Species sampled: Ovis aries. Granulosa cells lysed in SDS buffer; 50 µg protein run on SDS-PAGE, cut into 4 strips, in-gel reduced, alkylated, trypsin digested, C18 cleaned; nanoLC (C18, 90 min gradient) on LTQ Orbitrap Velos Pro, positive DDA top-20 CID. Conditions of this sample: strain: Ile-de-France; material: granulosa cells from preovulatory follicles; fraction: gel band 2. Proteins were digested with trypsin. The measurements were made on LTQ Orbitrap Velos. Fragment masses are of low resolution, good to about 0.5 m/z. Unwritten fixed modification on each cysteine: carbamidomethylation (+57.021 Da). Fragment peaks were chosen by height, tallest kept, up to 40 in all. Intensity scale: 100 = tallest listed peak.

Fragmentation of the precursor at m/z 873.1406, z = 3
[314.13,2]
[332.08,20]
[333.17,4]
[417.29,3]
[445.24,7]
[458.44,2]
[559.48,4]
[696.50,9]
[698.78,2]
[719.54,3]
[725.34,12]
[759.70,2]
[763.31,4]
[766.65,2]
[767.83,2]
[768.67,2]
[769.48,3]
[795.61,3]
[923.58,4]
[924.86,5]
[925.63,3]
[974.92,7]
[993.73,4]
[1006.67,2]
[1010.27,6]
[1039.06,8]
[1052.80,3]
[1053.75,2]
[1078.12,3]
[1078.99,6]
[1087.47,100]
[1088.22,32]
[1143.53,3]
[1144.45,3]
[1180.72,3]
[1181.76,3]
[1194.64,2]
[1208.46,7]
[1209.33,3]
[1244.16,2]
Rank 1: MAELPGAVEALQKVQEQVHTLLGR, 99%
Modified residues: none
Calculated monoisotopic mass: 2616.4058 Da
Error: -2.2 ppm
Matched intensity: 65%
Bond coverage: 13 of 23
Residues whose order the peaks leave open: M1-A2, P5-G6, A7-V8, E9-L11, Q12-V14, L21-R24
Identified fragments:
  1087.47 y20++
  332.08 b3
  725.34 y20+++
  696.50 y6
  445.24 b4
  1208.46 y22++
  1010.27 y18++
  923.58 y8
  559.48 y5
  417.29 a4
  1180.72 y10
  1052.80 y9
  769.48 b8
  795.61 y7
  1181.76 y10 isotope
  768.67 y13++
  458.44 y4
  314.13 b3-H2O
  1053.75 y9 isotope